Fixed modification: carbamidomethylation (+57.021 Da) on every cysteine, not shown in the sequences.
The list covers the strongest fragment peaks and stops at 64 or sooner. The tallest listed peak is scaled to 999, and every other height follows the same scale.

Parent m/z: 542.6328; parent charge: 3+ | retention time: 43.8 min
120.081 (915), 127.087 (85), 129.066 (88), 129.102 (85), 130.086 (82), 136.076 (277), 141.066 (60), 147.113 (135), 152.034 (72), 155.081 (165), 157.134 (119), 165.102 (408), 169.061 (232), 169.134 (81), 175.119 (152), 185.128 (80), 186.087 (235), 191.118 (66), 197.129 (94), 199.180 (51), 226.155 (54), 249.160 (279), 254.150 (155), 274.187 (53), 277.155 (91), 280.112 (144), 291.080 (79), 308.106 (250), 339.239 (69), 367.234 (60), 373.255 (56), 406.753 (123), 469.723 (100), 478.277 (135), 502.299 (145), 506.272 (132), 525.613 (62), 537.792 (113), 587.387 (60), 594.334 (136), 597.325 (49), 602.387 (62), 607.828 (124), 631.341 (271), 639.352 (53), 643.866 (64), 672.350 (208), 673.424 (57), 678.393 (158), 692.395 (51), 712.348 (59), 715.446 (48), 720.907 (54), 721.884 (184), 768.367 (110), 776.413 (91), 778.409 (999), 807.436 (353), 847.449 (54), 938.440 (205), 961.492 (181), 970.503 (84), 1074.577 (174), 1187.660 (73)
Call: GQGPVIINAHMTFLK
Match confidence: 0.99
PTMs: none
Formula: C74H120N20O19S
Theoretical neutral mass: 1624.8759 Da
Precursor error: +0.4 ppm
Explained intensity: 32%
Taxon: Cupriavidus necator
Precursor neutral mass: 1624.877 Da
Residues whose order the peaks leave open: G1-Q2, M11-L14
Marked peaks:
147.113,y1
639.352,y5
776.413,y6
847.449,y7
961.492,y8
1074.577,y9
537.792,y9++
1187.660,y10
594.334,y10++
643.866,y11++
692.395,y12++
720.907,y13++
186.087,b2
129.102,y1-H2O
130.086,y1-NH3
169.061,b2-NH3
970.503,b10-NH3
254.150,int GPV
367.234,int GPVI
120.081,Imm-F
Probable second peptide in the scan: RSVYFDFDSYTVK (3+), giving b4 506.272, y5 597.325, y6 712.348, b6 768.367

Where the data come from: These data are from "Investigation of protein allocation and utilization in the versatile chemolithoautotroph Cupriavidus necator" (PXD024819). Species sampled: Cupriavidus necator H16. Sample conditions: strain: H16 (DSM 428); genome: GCA_000009285.2; material: whole cells; setting: chemostat steady state; medium: minimal medium, ammonium limitation (fructose carbon source); dilution rate: 0.25 per hour. Enzyme used for proteolysis: trypsin. The peptide ions were fragmented by HCD; the mass spectrometer was Q Exactive HF.